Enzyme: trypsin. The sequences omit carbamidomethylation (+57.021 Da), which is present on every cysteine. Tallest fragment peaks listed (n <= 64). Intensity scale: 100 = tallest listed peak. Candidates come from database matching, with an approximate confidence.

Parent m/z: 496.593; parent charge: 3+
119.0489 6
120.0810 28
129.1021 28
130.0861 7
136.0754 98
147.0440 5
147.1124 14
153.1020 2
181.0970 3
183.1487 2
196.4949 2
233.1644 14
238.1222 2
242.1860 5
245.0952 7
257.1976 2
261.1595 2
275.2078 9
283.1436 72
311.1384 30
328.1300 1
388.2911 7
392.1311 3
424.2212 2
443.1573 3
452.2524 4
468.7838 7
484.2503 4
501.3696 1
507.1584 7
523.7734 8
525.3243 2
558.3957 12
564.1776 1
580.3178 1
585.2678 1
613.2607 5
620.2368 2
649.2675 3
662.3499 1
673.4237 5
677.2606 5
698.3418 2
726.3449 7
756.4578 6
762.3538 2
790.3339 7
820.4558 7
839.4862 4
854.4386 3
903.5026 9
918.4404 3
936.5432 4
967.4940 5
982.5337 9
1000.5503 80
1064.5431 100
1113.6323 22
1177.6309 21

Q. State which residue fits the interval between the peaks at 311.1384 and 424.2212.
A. The interval measures 113.0828 and matches leucine or isoleucine (L/I), residue mass 113.0841.

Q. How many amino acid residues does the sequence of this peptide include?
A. A total of 12 residues.

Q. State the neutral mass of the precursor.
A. 1486.757 Da, which is the difference m/z − 1.00728 multiplied by 3.

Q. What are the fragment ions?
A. immonium F (120.08) | y1-18 (129.10) | y1-17 (130.09) | immonium Y (136.08) | y1 (147.11) | int FL-28 (233.16) | int LK (242.19) | int PM[+15.9949] (245.10) | y2-18 (257.20) | int FL (261.16) | y2 (275.21) | a2 (283.14) | b2 (311.14) | y3 (388.29) | int PM[+15.9949]M[+15.9949] (392.13) | b3 (424.22) | y8-64^2 (452.25) | y8^2 (484.25) | y4 (501.37) | int PM[+15.9949]M[+15.9949]D (507.16) | y9-18^2 (523.77) | y5 (558.40) | int PM[+15.9949]M[+15.9949]DG (564.18) | y10-18^2 (580.32) | y6 (673.42) | int PM[+15.9949]M[+15.9949]DGI (677.26) | y7-64 (756.46) | y7 (820.46) | y8 (967.49) | y9-64 (1000.55) | y9 (1064.54) | y10-64 (1113.63) | y10 (1177.63)

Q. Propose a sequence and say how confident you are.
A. YFLPM[+15.9949]M[+15.9949]DGILKK (prob. 0.99)